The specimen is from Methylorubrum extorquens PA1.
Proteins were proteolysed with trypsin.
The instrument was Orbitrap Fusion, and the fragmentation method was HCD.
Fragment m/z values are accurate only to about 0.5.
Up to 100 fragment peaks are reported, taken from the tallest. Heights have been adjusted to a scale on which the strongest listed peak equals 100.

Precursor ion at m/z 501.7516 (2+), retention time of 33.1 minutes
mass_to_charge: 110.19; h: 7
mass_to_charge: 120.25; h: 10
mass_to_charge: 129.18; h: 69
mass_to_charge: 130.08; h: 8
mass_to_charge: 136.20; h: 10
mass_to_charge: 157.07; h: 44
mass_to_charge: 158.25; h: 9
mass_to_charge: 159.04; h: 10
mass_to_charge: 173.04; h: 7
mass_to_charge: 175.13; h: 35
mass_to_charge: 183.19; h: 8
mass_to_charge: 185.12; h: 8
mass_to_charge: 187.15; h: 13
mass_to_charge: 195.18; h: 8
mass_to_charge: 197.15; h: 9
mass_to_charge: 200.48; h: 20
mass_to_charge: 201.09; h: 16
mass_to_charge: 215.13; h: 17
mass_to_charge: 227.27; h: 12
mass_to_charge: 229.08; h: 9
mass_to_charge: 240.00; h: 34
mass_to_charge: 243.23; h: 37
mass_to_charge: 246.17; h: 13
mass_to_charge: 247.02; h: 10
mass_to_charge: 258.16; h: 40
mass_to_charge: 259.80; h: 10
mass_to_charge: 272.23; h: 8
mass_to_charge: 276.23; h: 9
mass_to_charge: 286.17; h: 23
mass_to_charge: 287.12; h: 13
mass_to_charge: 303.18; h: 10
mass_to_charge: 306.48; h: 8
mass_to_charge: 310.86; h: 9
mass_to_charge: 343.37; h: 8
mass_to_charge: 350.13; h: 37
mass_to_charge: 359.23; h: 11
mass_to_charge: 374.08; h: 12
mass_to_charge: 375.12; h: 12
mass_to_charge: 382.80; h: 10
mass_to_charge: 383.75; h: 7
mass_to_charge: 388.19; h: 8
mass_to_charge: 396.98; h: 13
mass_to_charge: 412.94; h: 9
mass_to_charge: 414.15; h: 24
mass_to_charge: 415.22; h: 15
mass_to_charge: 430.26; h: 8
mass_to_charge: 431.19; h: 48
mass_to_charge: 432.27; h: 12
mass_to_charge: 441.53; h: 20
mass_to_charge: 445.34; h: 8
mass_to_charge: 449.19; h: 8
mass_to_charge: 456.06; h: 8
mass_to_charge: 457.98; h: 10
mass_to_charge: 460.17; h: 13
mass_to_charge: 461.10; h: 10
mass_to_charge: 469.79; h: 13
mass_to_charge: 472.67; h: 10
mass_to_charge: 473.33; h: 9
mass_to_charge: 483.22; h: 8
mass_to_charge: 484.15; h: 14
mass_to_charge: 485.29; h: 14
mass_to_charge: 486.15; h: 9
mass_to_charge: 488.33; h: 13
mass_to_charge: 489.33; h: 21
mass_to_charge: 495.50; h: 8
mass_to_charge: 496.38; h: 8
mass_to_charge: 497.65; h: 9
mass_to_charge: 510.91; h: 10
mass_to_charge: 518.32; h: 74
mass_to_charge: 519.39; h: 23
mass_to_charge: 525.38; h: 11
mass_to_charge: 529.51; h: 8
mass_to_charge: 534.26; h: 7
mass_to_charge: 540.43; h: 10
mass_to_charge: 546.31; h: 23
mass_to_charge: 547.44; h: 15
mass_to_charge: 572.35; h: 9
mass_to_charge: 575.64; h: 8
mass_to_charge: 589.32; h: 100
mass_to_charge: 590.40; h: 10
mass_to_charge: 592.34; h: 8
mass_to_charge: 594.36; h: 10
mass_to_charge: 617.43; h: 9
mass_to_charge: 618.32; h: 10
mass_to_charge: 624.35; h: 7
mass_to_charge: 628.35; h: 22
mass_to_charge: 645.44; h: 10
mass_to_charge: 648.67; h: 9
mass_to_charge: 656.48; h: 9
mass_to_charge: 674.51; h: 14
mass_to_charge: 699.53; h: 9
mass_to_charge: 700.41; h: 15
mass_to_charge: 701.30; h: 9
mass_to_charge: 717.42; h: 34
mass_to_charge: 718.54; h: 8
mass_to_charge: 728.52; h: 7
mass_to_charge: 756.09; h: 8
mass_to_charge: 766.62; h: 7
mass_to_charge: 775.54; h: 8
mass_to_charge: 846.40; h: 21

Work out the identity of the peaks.
129.18,a1
157.07,b1
175.13,y1
246.17,y2
258.16,a2
259.80,y5++
286.17,b2
414.15,b3
431.19,y4
432.27,y4 isotope
518.32,y5
519.39,y5 isotope
572.35,b5
589.32,y6
590.40,y6 isotope
717.42,y7
718.54,y7 isotope
846.40,y8

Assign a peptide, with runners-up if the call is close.
[Carbamyl]-LEQASGQAR
Confidence in the match: 90%
Alternative assignments: none in contention

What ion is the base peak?
You are looking at y6 at m/z 589.32, which corresponds to the last 6 residues (ASGQAR), charge 1+.